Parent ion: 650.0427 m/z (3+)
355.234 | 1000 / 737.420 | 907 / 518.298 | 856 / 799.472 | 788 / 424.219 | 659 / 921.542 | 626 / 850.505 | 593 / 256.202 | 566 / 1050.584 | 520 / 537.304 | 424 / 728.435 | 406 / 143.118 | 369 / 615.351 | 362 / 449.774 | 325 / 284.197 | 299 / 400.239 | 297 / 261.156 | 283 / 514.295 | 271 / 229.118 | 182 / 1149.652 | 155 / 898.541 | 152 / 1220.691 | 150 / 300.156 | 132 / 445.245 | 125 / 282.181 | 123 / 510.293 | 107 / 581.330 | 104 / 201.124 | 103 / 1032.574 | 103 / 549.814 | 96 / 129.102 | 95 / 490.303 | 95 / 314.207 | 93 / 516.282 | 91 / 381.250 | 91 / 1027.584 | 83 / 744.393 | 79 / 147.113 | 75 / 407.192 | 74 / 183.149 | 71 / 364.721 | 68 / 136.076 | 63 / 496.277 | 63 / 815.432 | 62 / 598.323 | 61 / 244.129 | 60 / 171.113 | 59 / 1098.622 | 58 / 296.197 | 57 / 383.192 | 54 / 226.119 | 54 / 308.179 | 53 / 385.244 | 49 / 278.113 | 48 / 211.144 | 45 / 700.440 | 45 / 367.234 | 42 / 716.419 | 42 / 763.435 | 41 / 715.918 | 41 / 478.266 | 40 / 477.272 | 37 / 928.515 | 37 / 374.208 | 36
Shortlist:
#1 [+57.0215]-LIAYPIAVEALSLIYNK (leaning, 75%)
Observed mass: 1947.106 Da
Fragment matches: 147.113 y1, 261.156 y2, 424.219 y3, 537.304 y4, 737.420 y6, 850.505 y7, 921.542 y8, 1050.584 y9, 1149.652 y10, 1220.691 y11, 715.918 y13 2+, 171.113 b1, 284.197 b2, 355.234 b3, 518.298 b4, 615.351 b5, 728.435 b6, 799.472 b7, 898.541 b8, 1027.584 b9, 1098.622 b10, 129.102 y1-H2O, 244.129 y2-NH3, 407.192 y3-NH3, 1032.574 y9-H2O, 143.118 a1, 256.202 a2, 490.303 a4, 700.440 a6, 183.149 internal PI-CO, 201.124 internal LS, 211.144 internal PI, 229.118 internal VE, 278.113 internal YN, 282.181 internal PIA, 296.197 internal LSL-H2O, 300.156 internal AVE, 314.207 internal LSL, 374.208 internal YPI, 381.250 internal PIAV, 385.244 internal ALSL, 445.245 internal IAYP, 477.272 internal SLIY, 510.293 internal PIAVE, 581.330 internal PIAVEA, 136.076 imm(Y), 716.419 y13 2+ 13C

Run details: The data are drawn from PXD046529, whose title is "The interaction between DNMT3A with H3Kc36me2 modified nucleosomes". Origin (species): Homo sapiens. Sample details: material: recombinant DNMT3A1 (1-427) in complex with H3Kc36me2 nucleosomes; treatment: EDC/sulfo-NHS cross-linking; extract: gel bands above DNMT3A1 1-427, tryptic digest. The protein sample was treated with trypsin for digestion. The mass spectrometer used for acquisition was Orbitrap Fusion Lumos.